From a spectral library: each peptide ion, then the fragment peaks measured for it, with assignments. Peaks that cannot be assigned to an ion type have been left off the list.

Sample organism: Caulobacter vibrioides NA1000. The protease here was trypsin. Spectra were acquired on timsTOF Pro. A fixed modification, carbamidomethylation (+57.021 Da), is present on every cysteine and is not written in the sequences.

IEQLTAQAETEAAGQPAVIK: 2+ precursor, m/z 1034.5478
[260.200,79] y2
[359.265,23] y3
[371.194,35] b3
[400.182,21] AQAE internal
[484.282,44] b4
[527.355,345] y5
[567.315,39] b5-H2O
[585.326,63] b5
[638.351,117] b6-H2O
[639.336,14] b6-NH3
[655.410,35] y6
[656.361,57] b6
[712.438,212] y7
[766.400,15] b7-H2O
[783.477,98] y8
[784.395,18] y16-NH3++
[838.423,43] b8-NH3
[849.452,18] y17++
[854.509,50] y9
[855.449,59] b8
[904.987,16] y18-NH3++
[913.487,41] y18++
[983.550,94] y10
[1067.553,14] b10-H2O
[1084.599,98] y11
[1213.649,57] y12
[1214.590,51] b11
[1284.689,84] y13
[1285.616,30] b12
[1338.648,16] b13-H2O
[1395.713,18] y14-NH3
[1483.773,19] y15
[2068.083,1000] precursor
Reliability: 0.99

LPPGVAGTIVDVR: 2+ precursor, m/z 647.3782
[256.175,13] y2-H2O
[274.188,115] y2
[351.202,66] PPGV internal
[436.295,63] a5
[464.288,57] b5
[533.302,53] y11-H2O++
[638.867,24] precursor-NH3++
[675.375,16] b8-H2O
[693.390,16] b8
[759.440,55] y7
[830.470,91] y8
[1083.615,473] y11
[1180.668,1000] y12
[1293.749,259] precursor
Reliability: 0.99

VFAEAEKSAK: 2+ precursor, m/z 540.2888
[219.150,44] a2
[305.179,37] y3
[330.127,46] EAE internal
[348.153,85] FAE internal
[417.225,118] y8++
[433.277,128] y4
[544.309,102] y5-H2O
[562.320,63] y5
[633.358,344] y6
[762.398,436] y7
[815.432,44] y8-H2O
[833.439,1000] y8
[962.486,54] y9-H2O
[980.503,93] y9
Reliability: 0.99